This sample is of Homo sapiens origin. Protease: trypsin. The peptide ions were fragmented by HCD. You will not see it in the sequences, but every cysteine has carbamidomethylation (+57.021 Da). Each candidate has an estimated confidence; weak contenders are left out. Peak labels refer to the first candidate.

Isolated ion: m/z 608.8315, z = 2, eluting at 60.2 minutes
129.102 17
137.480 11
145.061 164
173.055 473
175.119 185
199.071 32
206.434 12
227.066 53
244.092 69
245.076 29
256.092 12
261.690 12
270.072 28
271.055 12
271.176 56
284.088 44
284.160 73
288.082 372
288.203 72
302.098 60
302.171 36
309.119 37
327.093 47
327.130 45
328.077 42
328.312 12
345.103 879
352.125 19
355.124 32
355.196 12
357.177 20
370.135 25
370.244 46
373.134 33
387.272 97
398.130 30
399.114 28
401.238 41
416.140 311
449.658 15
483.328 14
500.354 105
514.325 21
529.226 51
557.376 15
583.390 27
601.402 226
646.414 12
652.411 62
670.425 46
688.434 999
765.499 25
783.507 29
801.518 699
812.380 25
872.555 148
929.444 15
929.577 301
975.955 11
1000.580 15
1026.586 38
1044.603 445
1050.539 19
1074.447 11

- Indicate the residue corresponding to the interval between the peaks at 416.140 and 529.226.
  That is a gap of 113.086, so it matches leucine or isoleucine (L/I) (residue mass 113.084).

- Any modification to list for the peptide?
  Affirmative: carbamylation on the N-terminus.

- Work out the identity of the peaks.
  145.061 is a1; 173.055 is b1; 175.119 is y1; 244.092 is internal-DGA; 270.072 is b2-H2O; 271.176 is y2-NH3; 284.160 is internal-IST-H2O; 288.082 is b2; 288.203 is y2; 302.171 is internal-IST; 327.093 is b3-H2O; 345.103 is b3; 357.177 is internal-DGAI; 370.244 is y3-NH3; 387.272 is y3; 398.130 is b4-H2O; 401.238 is internal-STIV; 416.140 is b4; 483.328 is y4-NH3; 500.354 is y4; 529.226 is b5; 583.390 is y5-H2O; 601.402 is y5; 670.425 is y6-H2O; 688.434 is y6; 783.507 is y7-H2O; 801.518 is y7; 812.380 is b8-H2O; 872.555 is y8; 929.577 is y9; 1026.586 is y10-H2O; 1044.603 is y10

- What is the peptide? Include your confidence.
  [Carbamyl]-EDGAISTIVLR (0.99)

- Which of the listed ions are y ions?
  y1, y2, y3, y4, y5, y6, y7, y8, y9 and y10.

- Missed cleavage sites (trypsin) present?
  Count: 0.

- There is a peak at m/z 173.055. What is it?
  Ion: b1. m/z: 173.055. Corresponds to the first residue (E), charge 1+.

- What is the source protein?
  T-complex protein 1 subunit theta (CCT8, P50990), residues 368 to 378.